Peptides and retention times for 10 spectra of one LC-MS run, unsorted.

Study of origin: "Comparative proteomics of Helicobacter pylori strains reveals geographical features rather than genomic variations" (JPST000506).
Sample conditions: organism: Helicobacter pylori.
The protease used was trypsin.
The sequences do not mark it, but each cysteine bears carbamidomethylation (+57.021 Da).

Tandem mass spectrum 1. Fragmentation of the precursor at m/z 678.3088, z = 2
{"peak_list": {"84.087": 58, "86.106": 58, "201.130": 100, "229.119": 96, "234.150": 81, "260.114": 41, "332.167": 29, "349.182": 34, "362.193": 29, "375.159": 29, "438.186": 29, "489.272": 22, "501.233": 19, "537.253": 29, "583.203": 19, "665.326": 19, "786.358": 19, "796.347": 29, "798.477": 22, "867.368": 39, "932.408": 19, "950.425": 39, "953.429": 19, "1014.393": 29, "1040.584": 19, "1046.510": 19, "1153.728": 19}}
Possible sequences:
1. DIIM(+15.99)AMGASTDSK	0.99
Assignments: 201.130 a2 | 229.119 b2 | 234.150 y2 | 332.167 internal IM(+15.99)A | 349.182 y3 | 537.253 y5 | 665.326 y7 | 796.347 y8 | 867.368 y9 | 950.425 y10-CH4SO | 1014.393 y10
Recorded at 12.7 min

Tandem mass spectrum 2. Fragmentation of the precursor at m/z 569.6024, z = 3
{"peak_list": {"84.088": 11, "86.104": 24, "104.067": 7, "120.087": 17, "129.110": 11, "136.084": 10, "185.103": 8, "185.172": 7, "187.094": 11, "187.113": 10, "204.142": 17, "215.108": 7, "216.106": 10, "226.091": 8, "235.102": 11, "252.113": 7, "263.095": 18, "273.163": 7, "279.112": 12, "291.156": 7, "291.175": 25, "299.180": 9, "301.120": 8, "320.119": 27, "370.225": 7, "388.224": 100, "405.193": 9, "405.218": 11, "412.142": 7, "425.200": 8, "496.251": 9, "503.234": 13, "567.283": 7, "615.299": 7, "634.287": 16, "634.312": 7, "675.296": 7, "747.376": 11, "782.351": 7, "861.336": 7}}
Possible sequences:
1. MMGLQNADVIMDPSGK	0.99
Assignments: 187.113 y2-NH3 | 204.142 y2 | 215.108 internal DV | 235.102 a2 | 263.095 b2 | 273.163 y3-H2O | 291.175 y3 | 301.120 internal NAD | 320.119 b3 | 370.225 y4-H2O | 388.224 y4 | 503.234 y5 | 634.287 y6 | 675.296 b6 | 747.376 y7 | 861.336 b8
Recorded at 107.4 min

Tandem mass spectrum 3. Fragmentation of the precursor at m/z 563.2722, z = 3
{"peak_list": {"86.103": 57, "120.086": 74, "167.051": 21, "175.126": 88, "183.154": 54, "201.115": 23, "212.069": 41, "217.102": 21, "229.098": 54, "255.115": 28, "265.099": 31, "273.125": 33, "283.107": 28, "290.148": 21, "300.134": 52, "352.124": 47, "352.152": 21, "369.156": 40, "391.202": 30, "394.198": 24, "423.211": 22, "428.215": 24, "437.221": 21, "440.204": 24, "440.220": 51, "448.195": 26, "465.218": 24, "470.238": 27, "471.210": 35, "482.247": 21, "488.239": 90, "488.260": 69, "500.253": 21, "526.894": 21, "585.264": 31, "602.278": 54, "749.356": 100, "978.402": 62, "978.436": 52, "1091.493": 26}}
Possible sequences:
1. NNASLPLGGDFNPTDR	0.99
Assignments: 175.126 y1 | 212.069 b2-NH3 | 229.098 b2 | 273.125 y2-NH3 | 283.107 b3-NH3 | 290.148 y2 | 300.134 b3 | 369.156 b4-H2O | 391.202 y3 | 440.220 internal PLGGD | 470.238 y4-H2O | 471.210 y4-NH3 | 482.247 b5-H2O | 488.239 y4 | 500.253 b5 | 585.264 y5-NH3 | 602.278 y5 | 749.356 y6 | 978.436 y9 | 1091.493 y10
Recorded at 69.7 min

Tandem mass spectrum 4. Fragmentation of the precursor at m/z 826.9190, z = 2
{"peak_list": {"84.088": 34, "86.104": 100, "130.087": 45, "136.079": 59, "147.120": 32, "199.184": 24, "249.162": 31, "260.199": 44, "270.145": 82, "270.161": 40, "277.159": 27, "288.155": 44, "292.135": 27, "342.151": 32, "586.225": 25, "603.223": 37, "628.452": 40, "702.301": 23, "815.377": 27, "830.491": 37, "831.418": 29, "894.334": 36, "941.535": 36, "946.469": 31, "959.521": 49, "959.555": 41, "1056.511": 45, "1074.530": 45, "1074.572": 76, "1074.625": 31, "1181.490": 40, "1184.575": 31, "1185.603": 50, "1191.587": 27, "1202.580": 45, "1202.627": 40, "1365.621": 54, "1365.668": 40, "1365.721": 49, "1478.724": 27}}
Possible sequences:
1. SSLYQDESDRVLIK	0.99
Assignments: 130.087 y1-NH3 | 260.199 y2 | 270.145 b3-H2O | 288.155 b3 | 628.452 y5 | 830.491 y7 | 941.535 y8-H2O | 959.555 y8 | 1074.572 y9 | 1181.490 b10 | 1185.603 y10-NH3 | 1202.627 y10 | 1365.721 y11
Recorded at 15.3 min

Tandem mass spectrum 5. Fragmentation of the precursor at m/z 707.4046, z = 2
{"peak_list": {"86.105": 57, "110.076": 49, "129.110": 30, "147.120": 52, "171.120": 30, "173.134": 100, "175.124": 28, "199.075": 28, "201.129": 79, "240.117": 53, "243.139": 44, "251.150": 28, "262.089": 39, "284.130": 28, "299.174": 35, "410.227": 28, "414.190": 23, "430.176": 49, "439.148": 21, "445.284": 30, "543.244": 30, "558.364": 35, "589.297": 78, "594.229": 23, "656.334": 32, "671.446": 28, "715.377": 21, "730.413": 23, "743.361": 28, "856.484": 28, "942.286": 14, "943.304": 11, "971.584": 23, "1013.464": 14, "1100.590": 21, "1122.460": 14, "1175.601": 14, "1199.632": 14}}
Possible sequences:
1. SILEYHLIGQIK	0.99
Assignments: 173.134 a2 | 201.129 b2 | 299.174 internal IGQ | 430.176 internal EYH | 445.284 y4 | 558.364 y5 | 671.446 y6 | 715.377 a6 | 743.361 b6 | 856.484 b7 | 971.584 y8 | 1100.590 y9
Recorded at 85.1 min

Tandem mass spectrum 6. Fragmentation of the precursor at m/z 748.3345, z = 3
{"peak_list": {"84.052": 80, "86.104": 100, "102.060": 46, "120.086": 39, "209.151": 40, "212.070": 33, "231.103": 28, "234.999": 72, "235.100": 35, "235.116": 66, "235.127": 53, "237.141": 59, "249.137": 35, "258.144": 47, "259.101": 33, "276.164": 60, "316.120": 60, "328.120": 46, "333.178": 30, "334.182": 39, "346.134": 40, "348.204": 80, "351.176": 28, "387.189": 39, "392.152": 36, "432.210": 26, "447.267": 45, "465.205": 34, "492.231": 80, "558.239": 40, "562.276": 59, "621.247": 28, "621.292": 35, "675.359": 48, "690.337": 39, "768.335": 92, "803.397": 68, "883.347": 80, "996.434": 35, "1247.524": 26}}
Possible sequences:
1. IPHVNNQEGEEIDFESEEK	0.99
Assignments: 258.144 y2-H2O | 276.164 y2 | 334.182 internal PHV | 348.204 b3 | 351.176 internal HVN | 387.189 y3-H2O | 447.267 b4 | 492.231 y4 | 562.276 internal PHVNN | 621.292 y5 | 675.359 b6 | 768.335 y6 | 803.397 b7 | 883.347 y7 | 996.434 y8 | 1247.524 b11
Recorded at 16.7 min

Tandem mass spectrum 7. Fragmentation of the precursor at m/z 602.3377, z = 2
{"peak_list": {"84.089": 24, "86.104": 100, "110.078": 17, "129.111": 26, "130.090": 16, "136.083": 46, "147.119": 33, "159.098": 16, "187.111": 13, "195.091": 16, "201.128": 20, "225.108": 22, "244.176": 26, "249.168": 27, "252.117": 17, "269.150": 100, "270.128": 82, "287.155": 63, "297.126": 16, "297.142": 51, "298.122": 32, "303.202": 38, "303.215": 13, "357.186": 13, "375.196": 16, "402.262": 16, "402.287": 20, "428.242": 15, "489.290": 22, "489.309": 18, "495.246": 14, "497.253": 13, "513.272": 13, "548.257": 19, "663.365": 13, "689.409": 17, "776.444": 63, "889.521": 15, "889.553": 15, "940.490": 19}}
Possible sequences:
1. QWISSISVGVK	0.99
Assignments: 130.090 y1-NH3 | 287.155 a2 | 297.142 b2-H2O | 298.122 b2-NH3 | 303.202 y3 | 402.262 y4 | 428.242 b3 | 489.309 y5 | 497.253 b4-H2O | 689.409 y7 | 776.444 y8 | 889.521 y9 | 940.490 b9-H2O
Recorded at 69.2 min

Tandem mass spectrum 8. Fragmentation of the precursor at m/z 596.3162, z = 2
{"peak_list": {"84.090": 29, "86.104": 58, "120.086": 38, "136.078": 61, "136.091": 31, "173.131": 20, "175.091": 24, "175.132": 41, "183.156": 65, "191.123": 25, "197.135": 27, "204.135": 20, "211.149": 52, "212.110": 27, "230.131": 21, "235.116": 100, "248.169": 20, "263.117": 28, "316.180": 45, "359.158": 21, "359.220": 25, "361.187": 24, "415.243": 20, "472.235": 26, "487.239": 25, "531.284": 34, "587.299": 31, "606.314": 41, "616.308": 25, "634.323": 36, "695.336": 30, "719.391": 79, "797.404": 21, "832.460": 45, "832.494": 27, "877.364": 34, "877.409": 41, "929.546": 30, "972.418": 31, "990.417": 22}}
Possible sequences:
1. DFPLLTQETK	0.99
Assignments: 235.116 a2 | 248.169 y2 | 263.117 b2 | 359.158 internal TQE | 487.239 y4-H2O | 587.299 p-H2O^2 | 606.314 y5 | 719.391 y6 | 797.404 b7-H2O | 832.494 y7 | 929.546 y8
Recorded at 75.2 min

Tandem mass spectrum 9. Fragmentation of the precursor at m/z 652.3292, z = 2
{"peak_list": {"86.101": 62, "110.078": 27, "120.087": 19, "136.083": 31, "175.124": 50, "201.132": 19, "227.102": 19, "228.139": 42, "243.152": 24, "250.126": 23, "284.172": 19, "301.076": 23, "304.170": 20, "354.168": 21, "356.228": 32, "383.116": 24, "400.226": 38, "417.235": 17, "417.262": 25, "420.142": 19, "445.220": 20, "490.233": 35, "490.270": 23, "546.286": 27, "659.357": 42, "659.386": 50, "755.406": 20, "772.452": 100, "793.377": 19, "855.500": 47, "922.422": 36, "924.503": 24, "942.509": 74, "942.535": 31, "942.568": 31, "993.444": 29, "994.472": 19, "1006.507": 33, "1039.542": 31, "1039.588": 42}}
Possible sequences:
1. AEPSM(+15.99)ILELER	0.99
Assignments: 175.124 y1 | 304.170 y2 | 400.226 y3-NH3 | 417.235 y3 | 546.286 y4 | 659.386 y5 | 755.406 y6-NH3 | 772.452 y6 | 855.500 y7-CH4SO | 942.509 y8-CH4SO | 1006.507 y8 | 1039.588 y9-CH4SO
Recorded at 49.4 min

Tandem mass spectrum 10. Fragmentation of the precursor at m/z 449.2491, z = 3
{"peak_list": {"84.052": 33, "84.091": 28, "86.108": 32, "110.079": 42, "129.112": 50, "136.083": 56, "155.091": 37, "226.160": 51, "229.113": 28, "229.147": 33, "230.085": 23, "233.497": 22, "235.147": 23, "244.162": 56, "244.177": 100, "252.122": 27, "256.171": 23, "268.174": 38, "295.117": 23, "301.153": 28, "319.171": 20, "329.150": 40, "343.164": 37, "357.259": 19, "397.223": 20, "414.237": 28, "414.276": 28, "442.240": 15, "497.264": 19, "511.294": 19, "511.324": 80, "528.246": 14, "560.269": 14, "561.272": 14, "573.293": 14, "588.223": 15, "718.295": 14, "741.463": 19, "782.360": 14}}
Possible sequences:
1. LDNVMYVPGLPK	0.99
Assignments: 226.160 y2-H2O | 229.113 b2 | 244.162 y2 | 256.171 y5^2 | 329.150 internal DNV | 343.164 b3 | 357.259 y3 | 414.237 a4 | 414.276 y4 | 442.240 b4 | 511.324 y5 | 573.293 b5 | 718.295 b6-H2O
Recorded at 98.8 min